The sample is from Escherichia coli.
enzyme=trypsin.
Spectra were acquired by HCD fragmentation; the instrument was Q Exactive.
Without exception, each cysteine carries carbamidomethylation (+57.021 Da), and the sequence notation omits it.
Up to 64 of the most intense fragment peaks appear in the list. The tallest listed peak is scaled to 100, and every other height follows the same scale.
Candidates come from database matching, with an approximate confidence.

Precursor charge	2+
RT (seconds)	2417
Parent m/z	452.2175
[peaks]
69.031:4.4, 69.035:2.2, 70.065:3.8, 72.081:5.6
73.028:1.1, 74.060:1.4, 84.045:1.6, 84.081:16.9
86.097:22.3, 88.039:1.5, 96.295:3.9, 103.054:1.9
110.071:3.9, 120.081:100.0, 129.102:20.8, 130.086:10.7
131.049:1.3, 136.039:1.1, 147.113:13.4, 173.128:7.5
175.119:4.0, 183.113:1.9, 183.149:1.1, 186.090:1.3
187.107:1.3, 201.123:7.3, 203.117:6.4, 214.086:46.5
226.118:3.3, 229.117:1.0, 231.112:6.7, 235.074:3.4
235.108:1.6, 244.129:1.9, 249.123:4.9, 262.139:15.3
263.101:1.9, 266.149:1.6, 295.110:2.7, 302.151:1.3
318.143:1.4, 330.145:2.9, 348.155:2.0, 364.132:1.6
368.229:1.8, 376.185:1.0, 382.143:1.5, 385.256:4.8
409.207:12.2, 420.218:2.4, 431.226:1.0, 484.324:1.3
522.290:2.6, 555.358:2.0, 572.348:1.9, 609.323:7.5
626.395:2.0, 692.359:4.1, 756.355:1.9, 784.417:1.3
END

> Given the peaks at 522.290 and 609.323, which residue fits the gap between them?
It works out to 87.033, which fits serine (S) (residue mass 87.032).

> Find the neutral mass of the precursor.
It is 902.420 Da, since (m/z − 1.00728) × 2 gives that value.

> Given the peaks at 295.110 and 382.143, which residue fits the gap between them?
The step is 87.033; serine (S) has residue mass 87.032 and matches it.

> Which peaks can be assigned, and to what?
y1	147.11
y2	262.14
y3	409.21
y4	522.29
y5	609.32
y6	756.36
b2	295.11
b3	382.14
y1-H2O	129.10
y1-NH3	130.09
y2-H2O	244.13
y6-CH4SO	692.36
b2-CH4SO	231.11
b3-CH4SO	318.14
b3-H2O	364.13
b4-CH4SO	431.23
precursor-CH4SO++	420.22
SL-CO internal	173.13
SL-H2O internal	183.11
SL internal	201.12
M[+15.9949]S internal	235.07
FD-CO internal	235.11
FD internal	263.10
LFD internal	376.19
immonium K-NH3	84.08
immonium L/I	86.10
immonium D	88.04
immonium F	120.08

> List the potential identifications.
FM[+15.9949]SLFDK
Match confidence: 99%

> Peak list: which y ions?
y1, y2, y3, y4, y5 and y6.

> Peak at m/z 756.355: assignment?
mz=756.355; ion=y6; description=the last 6 residues (MSLFDK), charge 1+